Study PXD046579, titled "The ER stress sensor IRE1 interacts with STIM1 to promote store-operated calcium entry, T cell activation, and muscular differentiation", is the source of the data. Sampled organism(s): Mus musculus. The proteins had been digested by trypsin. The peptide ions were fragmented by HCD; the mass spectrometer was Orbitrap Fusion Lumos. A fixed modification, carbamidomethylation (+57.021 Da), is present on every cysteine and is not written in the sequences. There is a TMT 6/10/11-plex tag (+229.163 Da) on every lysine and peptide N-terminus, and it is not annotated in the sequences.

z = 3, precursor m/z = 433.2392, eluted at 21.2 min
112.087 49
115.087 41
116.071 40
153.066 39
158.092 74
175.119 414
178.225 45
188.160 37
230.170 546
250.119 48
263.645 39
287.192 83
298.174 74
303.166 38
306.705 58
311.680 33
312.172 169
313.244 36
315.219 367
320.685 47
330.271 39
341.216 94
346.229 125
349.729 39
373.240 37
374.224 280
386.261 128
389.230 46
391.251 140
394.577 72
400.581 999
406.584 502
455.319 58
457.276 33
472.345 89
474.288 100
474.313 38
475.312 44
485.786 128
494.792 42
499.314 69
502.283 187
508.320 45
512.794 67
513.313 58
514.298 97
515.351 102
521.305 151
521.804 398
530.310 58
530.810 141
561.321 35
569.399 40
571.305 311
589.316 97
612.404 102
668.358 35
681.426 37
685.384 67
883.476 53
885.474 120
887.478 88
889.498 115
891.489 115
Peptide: GSQS[+79.9663]PKR 0.99
Chemical formula: C46[13C]8H95N14[15N]2O18P; Calculated mass: 1296.6957 Da; Share of listed intensity explained: 51%; Source protein: Thyroid hormone receptor-associated protein 3 (Thrap3, Q569Z6); Location: 402-408; Taxon: Mus musculus
Interpreted peaks:
112.087 49 imm R-NH3
115.087 41 n/a
116.071 40 n/a
153.066 39 n/a
158.092 74 y(1)-NH3
175.119 414 y(1)
178.225 45 n/a
188.160 37 n/a
230.170 546 tag ion
250.119 48 n/a
263.645 39 n/a
287.192 83 b(1)
298.174 74 n/a
303.166 38 n/a
306.705 58 y(3)-NH3 2+
311.680 33 n/a
312.172 169 n/a
313.244 36 n/a
315.219 367 y(3) 2+
320.685 47 n/a
330.271 39 n/a
341.216 94 n/a
346.229 125 a(2)
349.729 39 y(4)-H3PO4 2+
373.240 37 n/a
374.224 280 b(2)
386.261 128 n/a
389.230 46 n/a
391.251 140 n/a
394.577 72 n/a
400.581 999 parent-H3PO4 3+
406.584 502 n/a
455.319 58 int. PK
457.276 33 y(6)-H3PO4 2+
472.345 89 n/a
474.288 100 a(3)
474.313 38 n/a
475.312 44 n/a
485.786 128 n/a
494.792 42 n/a
499.314 69 n/a
502.283 187 b(3)
508.320 45 n/a
512.794 67 n/a
513.313 58 b(6)-H3PO4 2+
514.298 97 n/a
515.351 102 y(2)-NH3
521.305 151 n/a
521.804 398 n/a
530.310 58 n/a
530.810 141 n/a
561.321 35 n/a
569.399 40 n/a
571.305 311 b(4)-H3PO4
589.316 97 n/a
612.404 102 y(3)-NH3
668.358 35 b(5)-H3PO4
681.426 37 n/a
685.384 67 n/a
883.476 53 n/a
885.474 120 n/a
887.478 88 n/a
889.498 115 n/a
891.489 115 n/a